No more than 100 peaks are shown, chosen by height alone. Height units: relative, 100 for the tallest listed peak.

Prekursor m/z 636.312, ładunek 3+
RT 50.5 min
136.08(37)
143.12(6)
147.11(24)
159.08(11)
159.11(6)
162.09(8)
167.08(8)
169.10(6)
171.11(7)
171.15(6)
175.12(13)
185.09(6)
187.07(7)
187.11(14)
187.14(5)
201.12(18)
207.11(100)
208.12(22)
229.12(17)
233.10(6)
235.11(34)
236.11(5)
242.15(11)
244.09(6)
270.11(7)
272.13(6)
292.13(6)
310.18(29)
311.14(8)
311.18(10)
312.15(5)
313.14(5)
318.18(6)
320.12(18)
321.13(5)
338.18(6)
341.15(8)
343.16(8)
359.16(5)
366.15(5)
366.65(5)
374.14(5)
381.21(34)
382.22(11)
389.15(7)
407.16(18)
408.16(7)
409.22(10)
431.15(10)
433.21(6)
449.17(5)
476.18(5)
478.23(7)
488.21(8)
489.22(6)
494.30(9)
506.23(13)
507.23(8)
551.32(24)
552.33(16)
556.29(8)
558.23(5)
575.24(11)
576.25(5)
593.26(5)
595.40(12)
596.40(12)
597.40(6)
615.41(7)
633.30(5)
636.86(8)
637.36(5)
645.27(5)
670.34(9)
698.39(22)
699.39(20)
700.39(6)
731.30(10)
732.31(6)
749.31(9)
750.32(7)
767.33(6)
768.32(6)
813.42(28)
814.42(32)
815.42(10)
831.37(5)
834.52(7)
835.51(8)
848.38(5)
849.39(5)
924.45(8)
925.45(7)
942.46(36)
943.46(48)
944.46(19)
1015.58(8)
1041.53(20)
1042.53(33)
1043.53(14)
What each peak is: [(147.11, "y1 +K"), (310.18, "y2 +Y"), (381.21, "y3 +A"), (494.30, "y4 +L"), (551.32, "y5 +G"), (698.39, "y6 +F"), (813.42, "y7 +D"), (942.46, "y8 +E"), (1041.53, "y9 +V"), (235.11, "b2 +SF"), (292.13, "b3 +G"), (407.16, "b4 +D"), (506.23, "b5 +V"), (593.26, "b6 +S"), (767.33, "b8 +SS"), (924.45, "y8-H2O"), (389.15, "b4-H2O"), (488.21, "b5-H2O"), (575.24, "b6-H2O"), (749.31, "b8-H2O"), (848.38, "b9-H2O"), (207.11, "a2"), (478.23, "a5"), (143.12, "internal-GL-CO"), (159.11, "internal-VS-CO"), (169.10, "internal-VS-H2O"), (171.11, "internal-GL"), (187.11, "internal-VS"), (201.12, "internal-VE-CO"), (229.12, "internal-VE"), (242.15, "internal-GLA"), (272.13, "internal-GDV"), (318.18, "internal-FGL"), (320.12, "internal-FGD"), (359.16, "internal-GDVS"), (433.21, "internal-DFGL"), (449.17, "internal-EDFG"), (136.08, "imm Y"), (208.12, "a2+i"), (236.11, "b2+i"), (311.18, "y2+i"), (321.13, "internal-FGD+i"), (382.22, "y3+i"), (408.16, "b4+i"), (489.22, "b5-H2O+i"), (507.23, "b5+i"), (552.33, "y5+i"), (750.32, "b8-H2O+i"), (849.39, "b9-H2O+i"), (925.45, "y8-H2O+i")]
Call: SFGDVSSSVVEDFGLAYK (prob. 0.99)
Modified residues: none
Theoretical neutral mass: 1905.8996 Da
Backbone bonds with an ion: 15 of 17
Neutral mass: 1905.914 Da

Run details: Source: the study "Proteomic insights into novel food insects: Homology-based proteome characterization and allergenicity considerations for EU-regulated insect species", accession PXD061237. Digestion protease: trypsin. The instrument in this experiment was Q Exactive HF.